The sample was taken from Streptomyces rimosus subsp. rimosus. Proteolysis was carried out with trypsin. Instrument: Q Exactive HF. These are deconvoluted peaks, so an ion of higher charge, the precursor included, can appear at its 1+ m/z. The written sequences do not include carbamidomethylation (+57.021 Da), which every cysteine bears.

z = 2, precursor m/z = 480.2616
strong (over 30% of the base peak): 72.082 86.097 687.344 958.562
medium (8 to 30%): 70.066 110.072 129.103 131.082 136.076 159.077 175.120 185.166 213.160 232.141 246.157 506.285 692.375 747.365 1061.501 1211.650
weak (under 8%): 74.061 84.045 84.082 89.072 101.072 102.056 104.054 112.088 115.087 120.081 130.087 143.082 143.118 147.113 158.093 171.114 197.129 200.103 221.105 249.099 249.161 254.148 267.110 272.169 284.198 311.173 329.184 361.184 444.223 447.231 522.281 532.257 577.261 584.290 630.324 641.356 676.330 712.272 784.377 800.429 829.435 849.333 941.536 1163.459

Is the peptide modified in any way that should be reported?
Modifications to report: none.

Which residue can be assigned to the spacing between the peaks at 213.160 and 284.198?
The gap is 71.038, which matches alanine (A), residue mass 71.037.

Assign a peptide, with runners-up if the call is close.
LVAVTDDAR [0.99]

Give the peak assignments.
72.08 = immonium V, 74.06 = immonium T, 86.10 = immonium L/I, 112.09 = immonium R-17, 158.09 = y1-17, 175.12 = y1, 185.17 = a2, 213.16 = b2, 246.16 = y2, 284.20 = b3, 361.18 = y3, 577.26 = y5, 676.33 = y6, 747.37 = y7